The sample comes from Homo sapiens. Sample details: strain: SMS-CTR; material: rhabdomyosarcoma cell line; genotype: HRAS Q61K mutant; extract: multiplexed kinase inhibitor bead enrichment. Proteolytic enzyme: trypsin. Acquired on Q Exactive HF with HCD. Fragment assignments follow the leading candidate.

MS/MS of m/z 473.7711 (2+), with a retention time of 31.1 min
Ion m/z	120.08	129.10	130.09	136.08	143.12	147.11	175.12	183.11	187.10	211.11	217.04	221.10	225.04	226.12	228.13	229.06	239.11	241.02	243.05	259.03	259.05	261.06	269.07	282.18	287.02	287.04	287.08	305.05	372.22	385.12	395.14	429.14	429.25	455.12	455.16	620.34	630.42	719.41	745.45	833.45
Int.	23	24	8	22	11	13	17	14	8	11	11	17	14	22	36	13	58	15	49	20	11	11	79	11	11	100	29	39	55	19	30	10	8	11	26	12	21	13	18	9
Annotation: 120.08 = immonium F, 129.10 = y1-H2O+, 130.09 = y1-NH3+, 147.11 = y1+, 211.11 = b2-NH3+, 228.13 = b2+, 372.22 = y3+, 620.34 = y5+, 719.41 = y6+, 833.45 = y7+
Peptide: LNVFTPQK, almost certain, 99%
Modifications: none; Elemental formula: C44H71N11O12; Theoretical neutral mass: 945.5284 Da; Mass error: -0.8 ppm; Explained intensity: 22%; Bonds covered: 5 of 7; Order taken from the database: F4-T5, P6-Q7